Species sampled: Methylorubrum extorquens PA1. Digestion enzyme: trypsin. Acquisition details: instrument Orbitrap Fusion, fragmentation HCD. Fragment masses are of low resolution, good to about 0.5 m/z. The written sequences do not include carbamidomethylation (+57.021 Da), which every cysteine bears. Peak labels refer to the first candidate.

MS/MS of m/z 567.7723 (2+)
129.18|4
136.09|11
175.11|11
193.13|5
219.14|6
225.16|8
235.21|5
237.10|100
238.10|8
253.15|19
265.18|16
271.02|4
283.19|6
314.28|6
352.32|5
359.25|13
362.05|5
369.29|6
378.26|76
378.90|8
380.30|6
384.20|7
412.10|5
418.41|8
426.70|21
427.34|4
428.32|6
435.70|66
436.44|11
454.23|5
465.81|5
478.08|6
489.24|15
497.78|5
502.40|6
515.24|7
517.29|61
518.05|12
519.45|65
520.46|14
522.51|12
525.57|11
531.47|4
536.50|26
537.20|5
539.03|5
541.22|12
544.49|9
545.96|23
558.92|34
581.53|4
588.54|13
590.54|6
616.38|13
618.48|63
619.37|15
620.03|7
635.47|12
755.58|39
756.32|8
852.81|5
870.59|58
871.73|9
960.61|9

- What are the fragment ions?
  [(175.11, "y1"), (359.25, "y3"), (519.45, "y4"), (618.48, "y5"), (755.58, "y6"), (378.26, "y6^2+"), (870.59, "y7"), (435.70, "y7^2+"), (265.18, "b2"), (380.30, "b3"), (517.29, "b4"), (616.38, "b5"), (960.61, "b8"), (502.40, "y4-NH3"), (237.10, "a2"), (352.32, "a3"), (558.92, "parent-H2O^2+"), (136.09, "imm. Y"), (520.46, "y4 isotope"), (619.37, "y5 isotope"), (871.73, "y7 isotope")]

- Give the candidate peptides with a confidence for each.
  TYDHVCALR - 0.99

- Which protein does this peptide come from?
  GMP synthase [glutamine-hydrolyzing] (guaA, A0A1S1P2W7), residues 461 to 469.